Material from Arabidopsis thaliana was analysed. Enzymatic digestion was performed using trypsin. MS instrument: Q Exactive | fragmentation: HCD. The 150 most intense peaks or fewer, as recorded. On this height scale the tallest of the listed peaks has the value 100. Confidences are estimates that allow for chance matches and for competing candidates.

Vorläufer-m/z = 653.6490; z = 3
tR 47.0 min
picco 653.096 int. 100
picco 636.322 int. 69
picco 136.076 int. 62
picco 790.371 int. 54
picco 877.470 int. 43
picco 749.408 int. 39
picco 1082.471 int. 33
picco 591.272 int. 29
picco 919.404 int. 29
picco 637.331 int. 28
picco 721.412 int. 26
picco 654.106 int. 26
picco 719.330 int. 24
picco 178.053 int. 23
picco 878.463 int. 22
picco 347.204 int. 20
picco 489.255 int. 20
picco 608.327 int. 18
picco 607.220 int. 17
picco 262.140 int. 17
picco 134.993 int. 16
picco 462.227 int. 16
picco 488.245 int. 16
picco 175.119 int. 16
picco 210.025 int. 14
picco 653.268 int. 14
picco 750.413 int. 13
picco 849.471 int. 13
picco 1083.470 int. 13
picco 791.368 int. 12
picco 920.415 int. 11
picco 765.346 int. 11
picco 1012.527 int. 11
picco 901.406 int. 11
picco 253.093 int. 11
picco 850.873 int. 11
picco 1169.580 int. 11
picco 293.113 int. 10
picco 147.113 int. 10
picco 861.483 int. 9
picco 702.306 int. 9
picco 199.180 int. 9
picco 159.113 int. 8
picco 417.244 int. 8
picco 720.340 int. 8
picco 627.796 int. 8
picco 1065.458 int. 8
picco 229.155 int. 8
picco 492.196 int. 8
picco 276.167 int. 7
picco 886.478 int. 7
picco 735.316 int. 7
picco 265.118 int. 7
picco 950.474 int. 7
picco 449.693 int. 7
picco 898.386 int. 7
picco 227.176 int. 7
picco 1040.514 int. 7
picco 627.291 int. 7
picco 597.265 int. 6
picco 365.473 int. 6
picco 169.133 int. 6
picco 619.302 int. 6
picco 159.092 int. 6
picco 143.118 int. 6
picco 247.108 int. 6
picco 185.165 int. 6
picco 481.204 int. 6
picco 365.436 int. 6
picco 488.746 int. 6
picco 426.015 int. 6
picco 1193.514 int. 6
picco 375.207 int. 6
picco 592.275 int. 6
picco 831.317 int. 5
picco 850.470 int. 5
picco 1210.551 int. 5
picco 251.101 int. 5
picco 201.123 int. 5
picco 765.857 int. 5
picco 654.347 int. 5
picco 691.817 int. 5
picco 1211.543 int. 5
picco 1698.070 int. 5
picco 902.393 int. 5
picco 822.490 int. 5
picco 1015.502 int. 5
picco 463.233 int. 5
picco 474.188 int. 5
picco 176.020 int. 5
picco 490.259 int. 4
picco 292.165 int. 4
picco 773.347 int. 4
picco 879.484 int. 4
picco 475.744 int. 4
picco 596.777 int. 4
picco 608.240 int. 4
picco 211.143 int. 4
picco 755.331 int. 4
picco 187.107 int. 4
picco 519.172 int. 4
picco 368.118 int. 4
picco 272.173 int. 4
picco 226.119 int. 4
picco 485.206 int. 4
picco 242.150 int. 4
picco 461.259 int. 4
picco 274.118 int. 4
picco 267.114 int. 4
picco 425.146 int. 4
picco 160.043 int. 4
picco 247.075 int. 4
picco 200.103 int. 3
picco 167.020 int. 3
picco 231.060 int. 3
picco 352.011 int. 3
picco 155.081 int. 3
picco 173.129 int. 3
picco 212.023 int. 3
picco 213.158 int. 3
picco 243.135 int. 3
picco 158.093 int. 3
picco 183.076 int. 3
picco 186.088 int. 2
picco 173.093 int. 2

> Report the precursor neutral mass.
1957.925 Da, which is the difference m/z − 1.00728 multiplied by 3.

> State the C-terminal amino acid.
Residue: arginine (R).

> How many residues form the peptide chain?
Peptide length = 16 residues.

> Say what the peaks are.
636.322 is b5 | 136.076 is imm. Y | 790.371 is y7 | 877.470 is b7 | 749.408 is b6 | 1082.471 is y9 | 591.272 is y5 | 919.404 is y8 | 637.331 is b5 13C | 721.412 is a6 | 719.330 is y6 | 347.204 is y3 | 489.255 is b4 | 608.327 is a5 | 462.227 is y4 | 175.119 is y1 | 750.413 is b6 13C | 849.471 is a7 | 1083.470 is y9 13C | 791.368 is y7 13C | 920.415 is y8 13C | 1012.527 is a8 | 901.406 is y8-H2O | 1169.580 is b9 | 293.113 is internal YE | 702.306 is y6-NH3 | 1065.458 is y9-NH3 | 276.167 is y2 | 265.118 is internal YE-CO | 1040.514 is b8 | 597.265 is y10-NH3++ | 619.302 is b5-NH3 | 1193.514 is y10-NH3 | 375.207 is b6++ | 592.275 is y5 13C | 850.470 is a7 13C | 1210.551 is y10 | 902.393 is y8-NH3 | 463.233 is y4 13C | 490.259 is b4 13C | 773.347 is y7-NH3 | 242.150 is internal IQ | 461.259 is a4 | 200.103 is internal AQ | 155.081 is internal AT-H2O | 158.093 is y1-NH3 | 173.093 is internal AT

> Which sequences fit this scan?
1. RNFAFIQYEAQEDATR (confident)

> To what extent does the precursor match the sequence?
The calculated value is m/z 653.6500, and the resulting error is -1.6 ppm.